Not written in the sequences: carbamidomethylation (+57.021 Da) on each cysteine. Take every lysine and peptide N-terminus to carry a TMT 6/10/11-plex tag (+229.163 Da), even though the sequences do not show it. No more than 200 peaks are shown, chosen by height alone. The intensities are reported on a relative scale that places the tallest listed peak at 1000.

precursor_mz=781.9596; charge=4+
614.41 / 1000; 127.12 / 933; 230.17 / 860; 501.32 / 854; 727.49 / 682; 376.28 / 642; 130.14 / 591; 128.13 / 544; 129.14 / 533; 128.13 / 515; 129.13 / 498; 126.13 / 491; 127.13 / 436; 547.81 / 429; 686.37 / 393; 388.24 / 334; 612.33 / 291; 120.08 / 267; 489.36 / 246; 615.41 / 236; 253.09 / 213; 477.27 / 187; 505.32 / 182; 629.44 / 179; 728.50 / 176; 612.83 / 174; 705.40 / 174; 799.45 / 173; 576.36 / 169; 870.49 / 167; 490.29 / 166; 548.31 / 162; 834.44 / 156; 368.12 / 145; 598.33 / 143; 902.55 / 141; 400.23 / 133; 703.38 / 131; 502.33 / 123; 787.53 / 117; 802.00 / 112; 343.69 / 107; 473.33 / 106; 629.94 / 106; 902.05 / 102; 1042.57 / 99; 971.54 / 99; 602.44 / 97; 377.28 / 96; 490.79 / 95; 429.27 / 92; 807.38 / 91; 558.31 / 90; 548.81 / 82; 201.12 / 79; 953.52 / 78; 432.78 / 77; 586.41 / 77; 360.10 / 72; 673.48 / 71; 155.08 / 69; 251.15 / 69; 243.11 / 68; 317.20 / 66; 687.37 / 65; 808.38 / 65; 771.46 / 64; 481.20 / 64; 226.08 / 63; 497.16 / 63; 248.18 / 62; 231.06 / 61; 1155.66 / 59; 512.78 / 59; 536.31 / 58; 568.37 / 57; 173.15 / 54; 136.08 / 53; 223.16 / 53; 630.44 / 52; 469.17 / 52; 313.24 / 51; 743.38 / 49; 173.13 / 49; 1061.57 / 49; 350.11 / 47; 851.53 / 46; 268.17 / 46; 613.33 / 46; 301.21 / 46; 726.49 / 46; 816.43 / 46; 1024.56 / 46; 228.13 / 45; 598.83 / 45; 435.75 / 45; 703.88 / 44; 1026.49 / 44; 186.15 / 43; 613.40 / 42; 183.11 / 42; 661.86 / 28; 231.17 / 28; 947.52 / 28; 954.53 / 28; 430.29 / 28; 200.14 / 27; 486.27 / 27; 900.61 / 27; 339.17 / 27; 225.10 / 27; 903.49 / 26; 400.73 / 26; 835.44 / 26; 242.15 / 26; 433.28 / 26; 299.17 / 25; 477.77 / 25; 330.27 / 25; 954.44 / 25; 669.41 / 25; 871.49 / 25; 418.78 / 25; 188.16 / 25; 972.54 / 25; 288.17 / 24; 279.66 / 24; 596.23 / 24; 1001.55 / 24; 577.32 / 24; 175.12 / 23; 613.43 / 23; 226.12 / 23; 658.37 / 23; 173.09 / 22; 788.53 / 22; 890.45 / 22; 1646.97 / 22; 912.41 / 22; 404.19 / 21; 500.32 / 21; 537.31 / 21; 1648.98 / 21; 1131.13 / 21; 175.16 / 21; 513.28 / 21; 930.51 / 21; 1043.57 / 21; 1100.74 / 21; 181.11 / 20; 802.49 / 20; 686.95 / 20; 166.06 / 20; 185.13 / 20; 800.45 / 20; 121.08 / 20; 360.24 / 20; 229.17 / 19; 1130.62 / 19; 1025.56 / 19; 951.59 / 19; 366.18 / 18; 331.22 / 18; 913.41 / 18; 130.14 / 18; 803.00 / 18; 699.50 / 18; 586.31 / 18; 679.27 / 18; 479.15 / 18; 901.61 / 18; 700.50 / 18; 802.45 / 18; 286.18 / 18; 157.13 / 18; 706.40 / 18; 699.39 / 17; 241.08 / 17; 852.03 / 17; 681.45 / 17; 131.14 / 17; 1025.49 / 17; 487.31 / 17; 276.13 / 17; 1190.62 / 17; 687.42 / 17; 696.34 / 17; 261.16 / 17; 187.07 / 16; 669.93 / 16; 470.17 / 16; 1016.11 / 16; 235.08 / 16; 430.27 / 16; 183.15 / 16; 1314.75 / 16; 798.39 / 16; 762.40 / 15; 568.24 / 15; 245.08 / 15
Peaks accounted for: [(126.13, "tag reporter"), (127.12, "tag reporter"), (127.13, "tag reporter"), (128.13, "tag reporter"), (128.13, "tag reporter"), (129.13, "tag reporter"), (129.14, "tag reporter"), (130.14, "tag reporter"), (130.14, "tag reporter"), (131.14, "tag reporter"), (157.13, "internal AL-CO"), (173.13, "internal VT-CO"), (183.11, "internal VT-H2O"), (185.13, "internal AL"), (200.14, "internal IN-CO"), (201.12, "internal VT"), (223.16, "internal LH-CO"), (225.10, "internal HD-CO"), (228.13, "internal IN"), (230.17, "intact tag"), (231.06, "internal DD"), (231.17, "intact tag isotope"), (245.08, "internal DE"), (251.15, "internal LH"), (253.09, "internal HD"), (299.17, "internal INA"), (317.20, "b1"), (360.10, "internal DDE"), (360.24, "a2"), (366.18, "internal LHD"), (368.12, "internal HDD"), (376.28, "y1"), (377.28, "y1 isotope"), (388.24, "b2"), (432.78, "b6++"), (433.28, "b6++ isotope"), (473.33, "a3"), (481.20, "internal LHDD"), (489.36, "y2"), (490.29, "b7++"), (490.79, "b7++ isotope"), (497.16, "internal HDDE"), (501.32, "b3"), (502.33, "b3 isotope"), (547.81, "b8++"), (548.31, "b8++ isotope"), (548.81, "b8++ 2nd isotope"), (586.41, "a4"), (602.44, "y3"), (612.33, "b9++"), (612.83, "b9++ isotope"), (613.33, "b9++ 2nd isotope"), (614.41, "b4"), (615.41, "b4 isotope"), (629.44, "y7++"), (629.94, "y7++ isotope"), (630.44, "y7++ 2nd isotope"), (661.86, "b10++"), (673.48, "y4"), (686.95, "y8++"), (699.50, "a5"), (703.38, "b11-H2O++"), (703.88, "b11-H2O++ isotope"), (727.49, "b5"), (728.50, "b5 isotope"), (787.53, "y5"), (788.53, "y5 isotope"), (802.00, "y10++"), (802.49, "y10++ isotope"), (803.00, "y10++ 2nd isotope"), (851.53, "y11++"), (852.03, "y11++ isotope"), (900.61, "y6"), (901.61, "y6 isotope"), (902.05, "y12++"), (902.55, "y12++ isotope"), (951.59, "y13++"), (1016.11, "y14++")]
Putative peptide: SALILHDDEVTVTEDKINALIK (confidence 99%)
Modified residues: only the fixed ones | Chemical formula: C131[13C]12H241N30[15N]3O43 | Theoretical neutral mass: 3123.8000 Da | Matched intensity: 71% | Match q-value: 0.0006 | Protein: Large ribosomal subunit protein P1 (Rplp1, P47955) | Position in protein: 12-33 | Organism: Mus musculus | Residues whose order the peaks leave open: T13-E14

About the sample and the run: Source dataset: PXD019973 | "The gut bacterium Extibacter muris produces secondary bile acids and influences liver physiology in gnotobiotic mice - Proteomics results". The sample was obtained from Mus musculus. Conditions of this sample: material: liver. Digestion was done with trypsin. The instrument used was Q Exactive HF.